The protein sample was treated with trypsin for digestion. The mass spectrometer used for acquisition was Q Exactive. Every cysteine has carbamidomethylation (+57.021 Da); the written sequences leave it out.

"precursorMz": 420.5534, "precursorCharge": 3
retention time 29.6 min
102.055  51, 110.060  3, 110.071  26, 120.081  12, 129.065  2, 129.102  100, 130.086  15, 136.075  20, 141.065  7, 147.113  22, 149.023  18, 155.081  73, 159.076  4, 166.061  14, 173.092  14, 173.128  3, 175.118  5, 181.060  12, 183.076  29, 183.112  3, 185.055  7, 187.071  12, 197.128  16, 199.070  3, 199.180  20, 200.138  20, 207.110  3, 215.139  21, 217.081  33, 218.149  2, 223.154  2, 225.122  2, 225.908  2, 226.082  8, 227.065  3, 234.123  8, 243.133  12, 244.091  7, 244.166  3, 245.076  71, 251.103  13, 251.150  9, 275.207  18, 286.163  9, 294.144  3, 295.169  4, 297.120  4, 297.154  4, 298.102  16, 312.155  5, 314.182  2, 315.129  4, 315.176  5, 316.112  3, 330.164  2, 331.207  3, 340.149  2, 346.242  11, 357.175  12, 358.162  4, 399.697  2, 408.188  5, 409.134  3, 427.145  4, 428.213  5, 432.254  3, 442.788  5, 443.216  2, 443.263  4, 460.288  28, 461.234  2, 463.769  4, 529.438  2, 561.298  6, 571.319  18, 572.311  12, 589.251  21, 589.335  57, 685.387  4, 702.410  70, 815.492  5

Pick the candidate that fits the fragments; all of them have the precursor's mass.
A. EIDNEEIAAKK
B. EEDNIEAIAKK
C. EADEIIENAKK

(C)

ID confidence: confident
Marked peaks:
147.113 → y1+
275.207 → y2+
346.242 → y3+
460.288 → y4+
589.335 → y5+
295.169 → y5++
702.410 → y6+
815.492 → y7+
316.112 → b3+
129.102 → y1-H2O+
130.086 → y1-NH3+
443.263 → y4-NH3+
571.319 → y5-H2O+
572.311 → y5-NH3+
286.163 → y5-H2O++
685.387 → y6-NH3+
463.769 → y8-H2O++
183.076 → b2-H2O+
298.102 → b3-H2O+
427.145 → b4-H2O+
102.055 → a1+
173.092 → a2+
297.120 → internal ENA-H2O
314.182 → internal NAK
315.129 → internal ENA
340.149 → internal DEI-H2O
357.175 → internal IEN
358.162 → internal DEI
428.213 → internal IENA